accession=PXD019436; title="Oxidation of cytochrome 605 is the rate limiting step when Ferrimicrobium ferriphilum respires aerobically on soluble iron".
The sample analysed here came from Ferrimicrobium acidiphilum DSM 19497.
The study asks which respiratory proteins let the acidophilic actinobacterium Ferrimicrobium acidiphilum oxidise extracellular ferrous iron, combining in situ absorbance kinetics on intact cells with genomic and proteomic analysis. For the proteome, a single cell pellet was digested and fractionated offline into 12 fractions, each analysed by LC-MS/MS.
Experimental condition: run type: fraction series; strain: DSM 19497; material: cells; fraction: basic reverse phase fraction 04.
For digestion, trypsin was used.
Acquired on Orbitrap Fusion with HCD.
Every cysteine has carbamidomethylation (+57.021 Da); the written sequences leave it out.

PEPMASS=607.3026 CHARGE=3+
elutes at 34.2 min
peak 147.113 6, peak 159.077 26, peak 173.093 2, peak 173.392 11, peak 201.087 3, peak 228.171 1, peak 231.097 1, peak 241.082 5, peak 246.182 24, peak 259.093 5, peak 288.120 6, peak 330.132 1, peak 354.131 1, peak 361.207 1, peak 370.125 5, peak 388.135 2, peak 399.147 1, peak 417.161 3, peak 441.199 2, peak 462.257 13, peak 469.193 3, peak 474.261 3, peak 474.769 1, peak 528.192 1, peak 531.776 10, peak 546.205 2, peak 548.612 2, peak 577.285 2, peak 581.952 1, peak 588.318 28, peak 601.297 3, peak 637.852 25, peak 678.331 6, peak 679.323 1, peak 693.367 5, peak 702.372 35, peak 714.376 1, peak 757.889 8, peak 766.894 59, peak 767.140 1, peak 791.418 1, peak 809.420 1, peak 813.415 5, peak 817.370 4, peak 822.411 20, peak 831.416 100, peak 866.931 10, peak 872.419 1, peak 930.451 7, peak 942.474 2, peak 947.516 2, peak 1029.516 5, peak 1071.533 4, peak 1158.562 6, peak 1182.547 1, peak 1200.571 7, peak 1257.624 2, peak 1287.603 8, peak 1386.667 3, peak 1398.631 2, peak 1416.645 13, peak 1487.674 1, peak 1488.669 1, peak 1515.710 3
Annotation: 147.113 (y1 +K); 246.182 (y2 +V); 361.207 (y3 +D); 462.257 (y4 +T); 577.285 (y5 +D); 678.331 (y6 +T); 791.418 (y7 +I); 947.516 (y8 +R); 474.261 (y8^2+); 531.776 (y9^2+ +D); 588.318 (y10^2+ +L); 637.852 (y11^2+ +V); 702.372 (y12^2+ +E); 766.894 (y13^2+ +E); 831.416 (y14^2+ +E); 866.931 (y15^2+ +A); 159.077 (b2 +SA); 288.120 (b3 +E); 417.161 (b4 +E); 546.205 (b5 +E); 228.171 (y2-18); 693.367 (y12-18^2+); 757.889 (y13-18^2+); 822.411 (y14-18^2+); 399.147 (b4-18); 528.192 (b5-18); 601.297 (prec-18^3+); 173.093 (int. AE-28); 201.087 (int. AE); 231.097 (int. EE-28); 241.082 (int. EE-18); 259.093 (int. EE); 330.132 (int. AEE); 370.125 (int. EEE-18); 388.135 (int. EEE)
Possible identities:
- SAEEEVLDRITDTDVK (confident)
Modifications: none | Precursor error: +0.7 ppm | Explained intensity: 81% | Bonds covered: 15 of 15 | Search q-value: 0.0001 | Taxon: Ferrimicrobium acidiphilum